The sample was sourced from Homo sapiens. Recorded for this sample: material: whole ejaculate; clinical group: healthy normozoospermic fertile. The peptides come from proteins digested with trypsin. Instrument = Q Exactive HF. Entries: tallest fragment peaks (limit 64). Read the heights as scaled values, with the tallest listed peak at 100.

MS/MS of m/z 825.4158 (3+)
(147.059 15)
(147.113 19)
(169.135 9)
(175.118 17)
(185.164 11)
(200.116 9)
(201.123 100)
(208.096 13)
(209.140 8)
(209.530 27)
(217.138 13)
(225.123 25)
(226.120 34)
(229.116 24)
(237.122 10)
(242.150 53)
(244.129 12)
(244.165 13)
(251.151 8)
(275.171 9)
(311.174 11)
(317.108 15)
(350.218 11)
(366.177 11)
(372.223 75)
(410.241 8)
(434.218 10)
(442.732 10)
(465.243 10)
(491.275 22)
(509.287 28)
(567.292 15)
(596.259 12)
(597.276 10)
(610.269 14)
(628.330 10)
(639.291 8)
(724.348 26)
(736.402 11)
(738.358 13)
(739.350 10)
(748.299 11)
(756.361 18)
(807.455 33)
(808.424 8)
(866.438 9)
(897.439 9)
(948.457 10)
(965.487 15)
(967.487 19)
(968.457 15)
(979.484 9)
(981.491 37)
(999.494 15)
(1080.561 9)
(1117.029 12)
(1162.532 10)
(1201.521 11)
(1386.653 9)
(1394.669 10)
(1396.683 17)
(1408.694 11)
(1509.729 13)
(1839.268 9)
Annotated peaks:
y1 +K	147.11
y2 +Q	275.17
y3 +P	372.22
y4 +H	509.29
y6 +QV	736.40
y7 +A	807.46
y8 +C[+71.0371]	981.49
y9 +V	1080.56
y13	1509.73
y19^2	1117.03
b2 +LQ	242.15
b8	965.49
b12	1394.67
y4-H2O	491.28
b2-NH3	225.12
b8-NH3	948.46
b13-H2O^2	738.36
internal SND	317.11
internal LHV	350.22
internal DLH	366.18
internal VDLH	465.24
What it could be:
1. LQC[+57.0215]VDLHVISNDVC[+71.0371]AQVHPQK | 0.90
Monoisotopic mass: 2473.2206 Da